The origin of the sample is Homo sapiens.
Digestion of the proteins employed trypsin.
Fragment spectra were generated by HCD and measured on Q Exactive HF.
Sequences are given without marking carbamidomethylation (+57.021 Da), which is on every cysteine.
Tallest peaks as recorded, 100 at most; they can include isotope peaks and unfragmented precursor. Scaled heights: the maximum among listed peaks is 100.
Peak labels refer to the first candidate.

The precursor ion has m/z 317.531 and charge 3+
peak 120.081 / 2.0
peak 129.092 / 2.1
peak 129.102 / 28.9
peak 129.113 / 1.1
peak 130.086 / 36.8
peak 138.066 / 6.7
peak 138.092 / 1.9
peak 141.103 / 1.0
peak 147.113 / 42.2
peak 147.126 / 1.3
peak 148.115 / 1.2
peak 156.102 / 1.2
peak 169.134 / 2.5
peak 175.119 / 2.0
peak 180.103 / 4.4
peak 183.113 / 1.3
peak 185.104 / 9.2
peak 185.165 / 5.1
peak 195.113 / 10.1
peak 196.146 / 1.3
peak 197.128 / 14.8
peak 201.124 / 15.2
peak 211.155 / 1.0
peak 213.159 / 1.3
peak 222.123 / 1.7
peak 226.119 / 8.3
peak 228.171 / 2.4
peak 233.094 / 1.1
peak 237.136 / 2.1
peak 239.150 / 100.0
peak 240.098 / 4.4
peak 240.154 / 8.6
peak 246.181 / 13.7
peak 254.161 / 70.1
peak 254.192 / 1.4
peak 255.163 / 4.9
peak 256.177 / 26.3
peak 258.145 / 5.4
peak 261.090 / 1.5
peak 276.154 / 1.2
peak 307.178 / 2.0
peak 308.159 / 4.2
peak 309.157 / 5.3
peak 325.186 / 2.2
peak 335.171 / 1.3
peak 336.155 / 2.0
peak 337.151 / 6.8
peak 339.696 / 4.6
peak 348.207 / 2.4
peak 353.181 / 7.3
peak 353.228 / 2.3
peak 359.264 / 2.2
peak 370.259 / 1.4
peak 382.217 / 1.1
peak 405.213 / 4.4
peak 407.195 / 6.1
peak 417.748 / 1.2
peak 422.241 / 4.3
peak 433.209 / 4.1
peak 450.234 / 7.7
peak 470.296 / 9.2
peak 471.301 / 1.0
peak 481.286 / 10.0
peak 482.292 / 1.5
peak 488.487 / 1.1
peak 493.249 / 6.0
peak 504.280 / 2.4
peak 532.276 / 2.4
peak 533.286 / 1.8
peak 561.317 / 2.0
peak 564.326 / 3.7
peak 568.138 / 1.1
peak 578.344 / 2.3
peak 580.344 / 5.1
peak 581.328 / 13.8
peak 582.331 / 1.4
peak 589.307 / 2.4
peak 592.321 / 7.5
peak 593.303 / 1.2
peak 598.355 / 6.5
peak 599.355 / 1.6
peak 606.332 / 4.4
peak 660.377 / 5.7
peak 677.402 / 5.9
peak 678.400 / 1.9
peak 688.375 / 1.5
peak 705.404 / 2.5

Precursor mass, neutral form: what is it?
949.571 Da. Working: subtract the proton mass 1.00728 from the m/z, then multiply by 3.

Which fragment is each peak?
147.113 = y1, 246.181 = y2, 359.264 = y3, 470.296 = y4, 598.355 = y5, 348.207 = y6²⁺, 256.177 = b2, 353.228 = b3, 481.286 = b4, 592.321 = b5, 705.404 = b6, 129.102 = y1-H2O, 130.086 = y1-NH3, 228.171 = y2-H2O, 581.328 = y5-NH3, 339.696 = y6-NH3²⁺, 417.748 = y7-NH3²⁺, 239.150 = b2-NH3, 120.081 = b2-NH3²⁺, 688.375 = b6-NH3, 564.326 = a5, 185.165 = int(LV-CO), 213.159 = int(LV), 226.119 = int(PQ), 240.098 = int(QQ[Ammonia-loss]), 254.161 = int(RP), 337.151 = int(PQQ[Ammonia-loss]), 353.181 = int(QQ[Ammonia-loss]L), 382.217 = int(RPQ), 450.234 = int(PQQ[Ammonia-loss]L), 493.249 = int(RPQQ[Ammonia-loss]), 129.113 = imm R, 148.115 = y1 iso1, 240.154 = b2-NH3 iso1, 255.163 = int(RP) iso1, 471.301 = y4 iso1, 482.292 = b4 iso1, 582.331 = y5-NH3 iso1, 599.355 = y5 iso1

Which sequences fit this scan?
VRPQQ[Ammonia-loss]LVK (fairly confident, 85%)

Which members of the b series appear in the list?
b2, b3, b4, b5 and b6.